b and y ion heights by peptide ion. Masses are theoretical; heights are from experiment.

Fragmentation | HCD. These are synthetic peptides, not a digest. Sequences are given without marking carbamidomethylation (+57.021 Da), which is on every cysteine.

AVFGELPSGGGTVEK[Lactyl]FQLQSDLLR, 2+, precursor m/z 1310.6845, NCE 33
175.12/1.000 [y1]
288.20/0.268 [y2]
401.29/0.157 [y3]
504.25/0.208 [b5]
603.35/0.155 [y5]
731.40/0.317 [y6]
844.49/0.281 [y7]
853.46/0.164 [y14^2]
972.55/0.410 [y8]
1002.52/0.293 [y18^2]
1059.07/0.228 [y19^2]
1119.62/0.439 [y9]
1319.73/0.359 [y10]
1448.77/0.361 [y11]
1547.84/0.150 [y12]

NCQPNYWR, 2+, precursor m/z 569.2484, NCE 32
175.12/0.120 [y1]
275.08/0.274 [b2]
361.20/0.080 [y2]
368.18/0.040 [y5^2]
403.14/0.085 [b3]
500.19/0.002 [b4]
512.23/0.014 [y7^2]
524.26/0.063 [y3]
614.24/0.001 [b5]
638.30/0.042 [y4]
735.36/1.000 [y5]
777.30/0.002 [b6]
863.42/0.234 [y6]
1023.45/0.014 [y7]

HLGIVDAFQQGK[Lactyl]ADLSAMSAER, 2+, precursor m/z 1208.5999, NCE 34
175.12/0.327 [y1]
251.15/1.000 [b2]
304.16/0.032 [y2]
308.17/0.377 [b3]
375.20/0.041 [y3]
421.26/0.418 [b4]
462.23/0.145 [y4]
520.32/0.183 [b5]
593.27/0.103 [y5]
635.35/0.296 [b6]
664.31/0.111 [y6]
706.39/0.153 [b7]
751.34/0.188 [y7]
853.46/0.112 [b8]
864.42/0.633 [y8]
979.45/0.172 [y9]
981.52/0.118 [b9]
1050.49/0.229 [y10]
1109.57/0.099 [b10]
1121.54/0.036 [b21^2]
1166.60/0.049 [b11]
1250.60/0.106 [y11]
1307.63/0.338 [y12]
1366.71/0.063 [b12]
1435.68/0.215 [y13]
1552.78/0.054 [b14]
1563.74/0.187 [y14]
1665.86/0.036 [b15]
1710.81/0.188 [y15]
1781.85/0.255 [y16]
1896.88/0.131 [y17]
1995.94/0.120 [y18]

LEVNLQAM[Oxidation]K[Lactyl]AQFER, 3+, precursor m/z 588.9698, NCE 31
175.12/0.488 [y1]
226.12/0.018 [y3^2]
243.13/1.000 [b2]
304.16/0.130 [y2]
325.67/0.030 [y5^2]
342.20/0.129 [b3]
425.72/0.040 [y6^2]
451.23/0.385 [y3]
456.25/0.202 [b4]
499.24/0.062 [y7^2]
534.76/0.064 [y8^2]
569.33/0.189 [b5]
579.29/0.762 [y4]
593.81/0.002 [b10^2]
598.79/0.047 [y9^2]
650.33/0.884 [y5]
655.33/0.041 [y10^2]
697.39/0.100 [b6]
731.37/0.031 [b12^2]
761.89/0.021 [y12^2]
768.43/0.077 [b7]
850.44/0.563 [y6]
915.46/0.025 [b8]
997.48/0.124 [y7]
1068.51/0.266 [y8]
1115.58/0.049 [b9]
1186.61/0.003 [b10]
1196.57/0.106 [y9]
1309.66/0.026 [y10]

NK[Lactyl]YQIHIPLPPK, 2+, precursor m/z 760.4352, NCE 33
147.11/0.115 [y1]
244.17/0.308 [y2]
315.17/0.387 [b2]
341.22/1.000 [y3]
428.72/0.055 [b6^2]
454.30/0.023 [y4]
478.23/0.123 [b3]
485.26/0.048 [b7^2]
533.79/0.024 [b8^2]
551.36/0.235 [y5]
590.33/0.011 [b9^2]
603.36/0.027 [y10^2]
606.29/0.076 [b4]
638.86/0.012 [b10^2]
664.44/0.059 [y6]
703.41/0.017 [y11^2]
719.37/0.075 [b5]
801.50/0.098 [y7]
856.43/0.233 [b6]
914.58/0.059 [y8]
969.52/0.291 [b7]
1042.64/0.071 [y9]
1066.57/0.048 [b8]
1179.65/0.209 [b9]
1205.70/0.146 [y10]

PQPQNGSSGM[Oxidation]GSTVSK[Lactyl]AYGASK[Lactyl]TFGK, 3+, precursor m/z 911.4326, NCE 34
147.11/0.277 [y1]
204.13/0.308 [y2]
226.12/0.728 [b2]
351.20/0.357 [y3]
434.23/0.101 [y8^2]
451.23/0.251 [b4]
452.25/0.462 [y4]
565.27/0.136 [b5]
622.29/0.100 [b6]
652.37/0.165 [y5]
709.33/0.111 [b7]
739.40/0.559 [y6]
796.36/0.122 [b8]
810.44/0.254 [y7]
867.46/1.000 [y8]
1030.52/0.870 [y9]
1101.56/0.608 [y10]
1301.67/0.203 [y11]
1344.58/0.124 [b14]
1388.71/0.375 [y12]
1431.62/0.271 [b15]

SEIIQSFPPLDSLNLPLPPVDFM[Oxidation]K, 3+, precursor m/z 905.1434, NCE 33
147.11/0.073 [y1]
217.08/0.317 [b2]
294.15/0.057 [y2]
330.17/0.398 [b3]
376.69/0.019 [y6^2]
425.21/0.400 [y7^2]
441.22/0.061 [y3]
443.25/0.092 [b4]
530.28/0.017 [y9^2]
556.24/0.058 [y4]
571.31/0.035 [b5]
655.31/0.018 [y5]
658.34/0.062 [b6]
752.36/0.124 [y6]
805.41/0.052 [b7]
849.42/1.000 [y7]
955.01/0.134 [y17^2]
962.50/0.048 [y8]
1059.55/0.600 [y9]
1172.64/0.153 [y10]
1286.68/0.031 [y11]

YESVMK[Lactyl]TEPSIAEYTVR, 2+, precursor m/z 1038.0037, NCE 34
175.12/0.212 [y1]
274.19/0.029 [y2]
293.11/0.255 [b2]
375.24/0.035 [y3]
380.15/0.162 [b3]
479.21/0.027 [b4]
538.30/0.131 [y4]
667.34/0.036 [y5]
738.38/0.142 [y6]
851.46/0.029 [y7]
938.49/0.042 [y8]
1035.55/1.000 [y9]
1164.59/0.269 [y10]
1265.64/0.658 [y11]
1465.75/0.295 [y12]
1596.79/0.149 [y13]
1695.86/0.041 [y14]
1782.89/0.030 [y15]

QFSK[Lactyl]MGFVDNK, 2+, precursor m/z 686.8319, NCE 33
147.11/0.282 [y1]
261.16/0.897 [y2]
276.13/0.218 [b2]
363.17/0.176 [b3]
376.18/0.645 [b6^2]
376.18/0.645 [y3]
475.25/0.408 [y4]
549.27/0.026 [y9^2]
622.32/0.144 [y5]
679.34/1.000 [y6]
810.38/0.693 [y7]
1010.50/0.162 [y8]
1097.53/0.470 [y9]
1226.55/0.036 [b10]
1244.60/0.081 [y10]

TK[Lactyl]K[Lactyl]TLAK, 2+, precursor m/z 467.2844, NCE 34
147.11/0.589 [y1]
218.15/0.348 [y2]
302.17/0.662 [b2]
331.23/0.219 [y3]
416.76/0.138 [y6^2]
432.28/0.248 [y4]
502.29/0.159 [b3]
603.33/0.037 [b4]
632.40/1.000 [y5]
832.51/0.286 [y6]

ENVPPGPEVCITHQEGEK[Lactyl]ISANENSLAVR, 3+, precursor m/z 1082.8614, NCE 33
175.12/0.216 [y1]
244.09/0.683 [b2]
274.19/0.048 [y2]
343.16/0.111 [b3]
345.22/0.082 [y3]
458.31/0.039 [y4]
530.77/0.039 [y10^2]
545.34/0.052 [y5]
659.38/0.158 [y6]
788.43/0.076 [y7]
902.47/0.186 [y8]
908.96/0.032 [y16^2]
973.51/0.210 [y9]
977.48/0.039 [y17^2]
1028.01/0.027 [y18^2]
1060.54/1.000 [y10]
1079.48/0.028 [b10]
1173.62/0.378 [y11]
1355.66/0.048 [y24^2]
1373.74/0.194 [y12]
1502.78/0.049 [y13]
1559.80/0.213 [y14]
1688.84/0.147 [y15]
1816.90/0.088 [y16]
1953.96/0.033 [y17]

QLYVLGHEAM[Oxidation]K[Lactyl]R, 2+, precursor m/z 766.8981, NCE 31
175.12/1.000 [y1]
242.15/0.584 [b2]
375.24/0.025 [y2]
405.21/0.554 [b3]
406.23/0.078 [b7^2]
430.21/0.118 [y6^2]
458.72/0.194 [y7^2]
504.28/0.316 [b4]
506.27/0.058 [b9^2]
515.26/0.147 [y8^2]
522.27/0.008 [y3]
564.80/0.073 [y9^2]
593.31/0.216 [y4]
617.37/0.018 [b5]
646.33/0.115 [y10^2]
674.39/0.048 [b6]
702.87/0.037 [y11^2]
722.35/0.213 [y5]
811.45/0.024 [b7]
859.41/0.070 [y6]
916.43/0.628 [y7]
940.49/0.018 [b8]
1011.53/0.055 [b9]
1029.51/0.406 [y8]
1128.58/0.121 [y9]
1158.56/0.006 [b10]
1291.65/0.141 [y10]

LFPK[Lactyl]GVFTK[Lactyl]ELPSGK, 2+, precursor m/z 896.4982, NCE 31
147.11/0.119 [y1]
204.13/0.091 [y2]
261.16/0.142 [b2]
291.17/0.098 [y3]
358.21/0.019 [b3]
388.22/1.000 [y4]
501.30/0.181 [y5]
539.79/0.007 [y9^2]
558.33/0.005 [b4]
581.83/0.007 [b9^2]
589.33/0.012 [y10^2]
615.35/0.002 [b5]
630.35/0.095 [y6]
646.35/0.002 [b10^2]
717.90/0.003 [y12^2]
751.42/0.009 [b12^2]
766.42/0.807 [y13^2]
830.46/0.047 [y7]
839.96/0.022 [y14^2]
861.49/0.010 [b7]
931.51/0.096 [y8]
1078.58/0.200 [y9]
1177.65/0.057 [y10]
1234.67/0.262 [y11]
1434.78/0.029 [y12]
1531.84/0.156 [y13]

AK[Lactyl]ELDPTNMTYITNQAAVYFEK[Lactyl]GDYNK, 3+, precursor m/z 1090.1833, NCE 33
147.11/0.111 [y1]
261.16/0.160 [y2]
272.16/1.000 [b2]
401.20/0.736 [b3]
424.22/0.194 [y3]
514.29/0.092 [b4]
536.75/0.062 [y8^2]
536.75/0.062 [b9^2]
539.25/0.109 [y4]
596.27/0.531 [y5]
629.31/0.374 [b5]
703.34/0.031 [y11^2]
796.38/0.423 [y6]
827.41/0.051 [b7]
925.43/0.322 [y7]
941.46/0.094 [b8]
1072.49/0.584 [y8]
1072.50/0.584 [b9]
1164.55/0.053 [y19^2]
1173.55/0.124 [b10]
1235.56/0.742 [y9]
1320.62/0.050 [y22^2]
1334.63/0.314 [y10]
1336.61/0.186 [b11]
1405.66/0.313 [y11]
1476.70/0.201 [y12]